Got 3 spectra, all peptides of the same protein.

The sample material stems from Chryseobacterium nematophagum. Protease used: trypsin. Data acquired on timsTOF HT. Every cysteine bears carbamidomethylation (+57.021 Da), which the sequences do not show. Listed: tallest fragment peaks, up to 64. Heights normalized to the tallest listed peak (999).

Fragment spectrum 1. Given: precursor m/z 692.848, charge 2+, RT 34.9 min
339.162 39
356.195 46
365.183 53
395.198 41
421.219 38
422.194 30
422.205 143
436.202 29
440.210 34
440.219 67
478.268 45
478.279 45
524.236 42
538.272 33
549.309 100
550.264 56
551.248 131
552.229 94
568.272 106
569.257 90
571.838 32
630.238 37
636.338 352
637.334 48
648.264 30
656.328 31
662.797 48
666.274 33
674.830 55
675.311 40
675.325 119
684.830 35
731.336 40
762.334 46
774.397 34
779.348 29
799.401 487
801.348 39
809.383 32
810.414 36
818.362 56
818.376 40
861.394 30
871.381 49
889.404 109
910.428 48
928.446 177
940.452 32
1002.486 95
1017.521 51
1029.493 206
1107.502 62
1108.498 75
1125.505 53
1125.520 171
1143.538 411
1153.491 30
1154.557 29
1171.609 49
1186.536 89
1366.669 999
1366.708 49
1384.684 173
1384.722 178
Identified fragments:
ion	m/z
y(3)	365.183
y(4)	478.268
y(5)	549.309
y(6)	636.338
y(7)	799.401
y(8)	928.446
y(9)	1029.493
y(10)	1143.538
b(3)	356.195
y(8)-H2O	910.428
y(10)-H2O	1125.520
b(3)-NH3	339.162
b(4)-NH3	440.210
b(5)-H2O	568.272
b(5)-NH3	569.257
b(6)-H2O	731.336
b(7)-H2O	818.362
b(8)-H2O	889.404
b(9)-H2O	1002.486
prec	1384.684
Putative IDs:
- QINTEYSALMSK (prob. 99%)

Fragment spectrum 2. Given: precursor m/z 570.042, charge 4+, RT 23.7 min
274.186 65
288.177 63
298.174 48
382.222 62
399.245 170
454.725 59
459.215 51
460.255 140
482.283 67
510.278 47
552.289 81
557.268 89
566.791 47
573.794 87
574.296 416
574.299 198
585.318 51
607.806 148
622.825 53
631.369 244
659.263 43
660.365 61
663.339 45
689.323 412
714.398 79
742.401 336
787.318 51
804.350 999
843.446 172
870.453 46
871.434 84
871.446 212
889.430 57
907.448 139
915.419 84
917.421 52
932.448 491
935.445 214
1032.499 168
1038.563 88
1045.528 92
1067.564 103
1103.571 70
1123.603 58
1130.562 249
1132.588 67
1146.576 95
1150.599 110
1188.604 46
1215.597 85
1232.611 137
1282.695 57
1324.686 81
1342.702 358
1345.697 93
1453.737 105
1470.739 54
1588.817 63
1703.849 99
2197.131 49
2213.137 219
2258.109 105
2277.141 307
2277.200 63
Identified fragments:
ion	m/z
y(2)	274.186
y(4)	460.255
y(5)	574.296
y(6)	689.323
y(7)	804.350
y(8)	932.448
y(9)	1045.528
y(10)	1146.576
y(10)++	573.794
y(12)	1342.702
b(4)	399.245
b(8)	935.445
b(9)	1032.499
b(11)	1232.611
b(12)	1345.697
b(14)	1588.817
b(15)	1703.849
y(5)-NH3	557.268
y(7)-NH3	787.318
y(8)-NH3	915.419
y(12)-H2O	1324.686
y(12)-NH3++	663.339
y(13)-H2O	1453.737
b(4)-NH3	382.222
b(7)-CH4SO	742.401
b(8)-CH4SO	871.446
b(8)-H2O++	459.215
b(10)-CH4SO	1067.564
b(11)-NH3	1215.597
b(11)-H2O++	607.806
a(8)	907.448
prec	2277.141
PVT internal	298.174
Putative IDs:
- RGGKPYM[Oxidation]EPVTLKDDNGEVR (prob. 99%)

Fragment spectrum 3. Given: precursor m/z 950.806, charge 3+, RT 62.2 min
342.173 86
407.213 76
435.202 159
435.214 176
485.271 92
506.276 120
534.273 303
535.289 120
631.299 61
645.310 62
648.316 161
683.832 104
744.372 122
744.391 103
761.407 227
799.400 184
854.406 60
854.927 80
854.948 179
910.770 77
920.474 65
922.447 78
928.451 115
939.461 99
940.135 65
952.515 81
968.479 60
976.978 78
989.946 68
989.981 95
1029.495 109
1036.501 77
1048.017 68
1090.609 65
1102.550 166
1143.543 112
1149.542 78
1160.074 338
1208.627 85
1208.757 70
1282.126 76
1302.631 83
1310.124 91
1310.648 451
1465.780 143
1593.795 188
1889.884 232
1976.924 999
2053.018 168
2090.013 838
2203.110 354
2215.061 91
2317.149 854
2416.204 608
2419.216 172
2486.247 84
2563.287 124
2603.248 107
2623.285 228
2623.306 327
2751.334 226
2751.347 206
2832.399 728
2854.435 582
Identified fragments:
ion	m/z
y(7)	799.400
y(8)	928.451
y(9)	1029.495
y(10)	1143.543
y(16)	1889.884
y(17)	1976.924
y(18)	2090.013
y(19)	2203.110
y(20)	2317.149
y(21)	2416.204
y(21)++	1208.627
y(22)	2563.287
y(22)++	1282.126
y(23)++	1310.648
y(24)	2751.334
b(4)	435.202
b(5)	534.273
b(6)	648.316
b(7)	761.407
b(19)	2215.061
b(22)	2486.247
y(12)-H2O++	683.832
y(18)-H2O++	1036.501
y(23)-NH3	2603.248
b(6)-NH3	631.299
b(7)-NH3	744.372
a(4)	407.213
a(5)	506.276
DKQI internal	485.271
Putative IDs:
- VMGFVNILSFDDKQINTEYSALMSK (prob. 99%)

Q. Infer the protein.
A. 4-hydroxyphenylpyruvate dioxygenase (hppD, A0A3M7THX7).

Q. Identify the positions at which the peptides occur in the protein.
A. RGGKPYMEPVTLKDDNGEVR (115-134), VMGFVNILSFDDKQINTEYSALMSK (201-225), QINTEYSALMSK (214-225).

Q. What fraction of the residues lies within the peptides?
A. Out of 376 residues, 45; that is 12%.